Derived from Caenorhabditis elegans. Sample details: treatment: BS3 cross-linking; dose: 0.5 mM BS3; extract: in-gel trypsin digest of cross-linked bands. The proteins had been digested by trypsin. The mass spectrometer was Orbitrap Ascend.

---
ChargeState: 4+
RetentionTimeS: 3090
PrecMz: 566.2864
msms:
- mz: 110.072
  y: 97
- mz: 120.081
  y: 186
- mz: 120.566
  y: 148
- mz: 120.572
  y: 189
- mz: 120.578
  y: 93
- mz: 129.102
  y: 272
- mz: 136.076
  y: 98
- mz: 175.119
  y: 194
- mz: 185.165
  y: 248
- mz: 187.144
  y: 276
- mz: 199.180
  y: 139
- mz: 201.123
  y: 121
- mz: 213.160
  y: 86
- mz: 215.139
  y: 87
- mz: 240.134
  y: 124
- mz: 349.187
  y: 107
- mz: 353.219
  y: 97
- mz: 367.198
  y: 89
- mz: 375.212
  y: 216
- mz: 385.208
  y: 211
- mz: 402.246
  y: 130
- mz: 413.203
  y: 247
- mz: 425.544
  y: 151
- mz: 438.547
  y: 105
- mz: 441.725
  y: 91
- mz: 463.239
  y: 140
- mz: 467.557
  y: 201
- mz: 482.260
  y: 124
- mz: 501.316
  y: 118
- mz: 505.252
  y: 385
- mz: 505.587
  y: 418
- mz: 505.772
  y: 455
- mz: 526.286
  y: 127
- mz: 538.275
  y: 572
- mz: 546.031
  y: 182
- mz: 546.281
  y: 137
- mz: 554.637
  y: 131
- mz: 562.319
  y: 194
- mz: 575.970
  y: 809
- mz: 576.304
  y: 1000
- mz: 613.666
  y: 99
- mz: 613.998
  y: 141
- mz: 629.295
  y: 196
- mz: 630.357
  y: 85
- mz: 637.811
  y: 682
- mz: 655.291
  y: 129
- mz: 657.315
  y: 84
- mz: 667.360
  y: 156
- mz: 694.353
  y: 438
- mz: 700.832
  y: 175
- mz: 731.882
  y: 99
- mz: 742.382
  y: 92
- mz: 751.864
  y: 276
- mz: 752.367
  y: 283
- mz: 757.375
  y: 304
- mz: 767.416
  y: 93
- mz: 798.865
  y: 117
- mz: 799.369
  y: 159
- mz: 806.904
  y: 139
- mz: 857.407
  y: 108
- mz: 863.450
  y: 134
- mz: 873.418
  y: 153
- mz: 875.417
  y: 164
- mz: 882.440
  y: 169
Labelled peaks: y1 +R 175.12, y3 +NI 402.25, y4 +V 501.32, y5 +E 630.36, y6 +H 767.42, y7 +D 882.44, y7^2+ 441.73, y8^2+ +K 505.77, y9^2+ +L 562.32, y9^3+ 375.21, y10^2+ +C[Trioxidation] 637.81, y10^3+ 425.54, y11^2+ +L 694.35, y11^3+ 463.24, y12^2+ +D 751.86, b7 875.42, y14-17^2+ 873.42, b2-18 240.13, b2-18^2+ 120.57, b3-18 353.22, b4-18 482.26, b5-18 629.30, b6-18 742.38, b7-18 857.41, imm H 110.07, y12^2+ 13C 752.37
Rank 1: EKIEM[Oxidation]LDLC[Trioxidation]LKDHEVNIR
Confidence: 90%
Alternative assignments: n/a
Molecular formula: C94H160N26O34S2; Error: +5.9 ppm; Share of listed intensity explained: 38%; Backbone bonds with an ion: 11 of 17; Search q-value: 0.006; From protein: Condensin complex subunit capg-1 (capg-1, G5EFJ4); Organism: Caenorhabditis elegans; Measured neutral mass: 2261.116 Da